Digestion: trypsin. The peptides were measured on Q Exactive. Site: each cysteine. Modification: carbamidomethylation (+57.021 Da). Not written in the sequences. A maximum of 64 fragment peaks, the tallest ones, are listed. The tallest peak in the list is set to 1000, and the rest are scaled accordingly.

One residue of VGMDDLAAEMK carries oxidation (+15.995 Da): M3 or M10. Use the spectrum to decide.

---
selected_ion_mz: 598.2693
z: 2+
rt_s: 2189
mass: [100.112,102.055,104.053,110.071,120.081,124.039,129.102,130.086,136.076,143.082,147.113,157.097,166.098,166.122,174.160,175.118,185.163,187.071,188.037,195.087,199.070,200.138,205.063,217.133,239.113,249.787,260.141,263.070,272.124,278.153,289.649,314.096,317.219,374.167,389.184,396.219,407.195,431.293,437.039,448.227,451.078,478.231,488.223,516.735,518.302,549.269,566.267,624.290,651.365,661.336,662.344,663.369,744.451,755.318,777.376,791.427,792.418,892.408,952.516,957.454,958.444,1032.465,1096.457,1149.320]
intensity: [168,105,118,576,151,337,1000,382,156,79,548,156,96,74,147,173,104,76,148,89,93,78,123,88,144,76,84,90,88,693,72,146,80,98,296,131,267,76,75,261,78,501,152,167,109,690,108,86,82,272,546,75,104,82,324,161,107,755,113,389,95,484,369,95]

Supporting ion data: y2 at 278.153, y5 at 549.269 and y8 at 892.408. Fit: M3, not M10. The modification resides on M3; written in full, VGM(ox)DDLAAEMK.

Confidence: 0.99
Annotation:
| m/z | ion |
|---|---|
| 102.055 | immonium E |
| 104.053 | immonium M |
| 129.102 | a2 |
| 130.086 | y1-17 |
| 143.082 | internal AA |
| 147.113 | y1 |
| 157.097 | b2 |
| 205.063 | internal GM(ox) |
| 260.141 | y2-18 |
| 263.070 | internal M(ox)D |
| 272.124 | internal AAE |
| 278.153 | y2 |
| 389.184 | y3-18 |
| 407.195 | y3 |
| 478.231 | y4 |
| 549.269 | y5 |
| 566.267 | precursor-64^2 |
| 777.376 | y7 |
| 892.408 | y8 |
| 1032.465 | y10-64 |
| 1096.457 | y10 |